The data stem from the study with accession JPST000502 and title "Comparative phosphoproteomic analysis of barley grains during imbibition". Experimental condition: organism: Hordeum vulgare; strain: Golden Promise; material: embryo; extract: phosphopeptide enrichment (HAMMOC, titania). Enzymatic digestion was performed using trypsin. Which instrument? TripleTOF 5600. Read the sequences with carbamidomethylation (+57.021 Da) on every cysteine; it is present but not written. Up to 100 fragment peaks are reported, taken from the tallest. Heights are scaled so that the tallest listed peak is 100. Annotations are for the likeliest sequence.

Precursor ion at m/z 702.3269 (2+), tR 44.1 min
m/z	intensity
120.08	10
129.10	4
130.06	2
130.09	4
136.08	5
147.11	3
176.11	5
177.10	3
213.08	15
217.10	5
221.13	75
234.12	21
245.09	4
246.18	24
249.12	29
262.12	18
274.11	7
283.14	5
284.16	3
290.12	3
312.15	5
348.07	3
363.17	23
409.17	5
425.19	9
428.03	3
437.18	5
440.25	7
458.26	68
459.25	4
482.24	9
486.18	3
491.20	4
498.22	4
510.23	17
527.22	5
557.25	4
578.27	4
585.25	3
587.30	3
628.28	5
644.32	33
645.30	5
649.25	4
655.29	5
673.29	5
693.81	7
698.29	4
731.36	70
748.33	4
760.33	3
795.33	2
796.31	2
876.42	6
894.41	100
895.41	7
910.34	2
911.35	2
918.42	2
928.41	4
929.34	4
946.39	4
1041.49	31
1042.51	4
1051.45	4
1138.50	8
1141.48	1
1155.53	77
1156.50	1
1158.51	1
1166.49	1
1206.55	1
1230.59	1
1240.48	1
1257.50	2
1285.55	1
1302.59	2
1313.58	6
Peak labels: 120.08 is imm(F), 129.10 is y1-H2O, 136.08 is imm(Y), 147.11 is y1, 221.13 is a2, 234.12 is int. FN-CO, 246.18 is y2, 249.12 is b2, 262.12 is int. FN, 363.17 is b3, 440.25 is y4-H2O, 458.26 is y4, 482.24 is a4, 510.23 is b4, 578.27 is y10++, 587.30 is y5, 644.32 is y6, 645.30 is a5, 655.29 is b5-H2O, 673.29 is b5, 693.81 is p-NH3++, 731.36 is y7, 760.33 is b6, 876.42 is y8-H2O, 894.41 is y8, 946.39 is b8, 1041.49 is y9, 1138.50 is y10-NH3, 1155.53 is y10, 1285.55 is y11-NH3, 1302.59 is y11
Rank 1: TFNFYSGEPDVK
Confidence: 99%
Mods: none | Molecular formula: C65H90N14O21 | Intensity explained: 79% | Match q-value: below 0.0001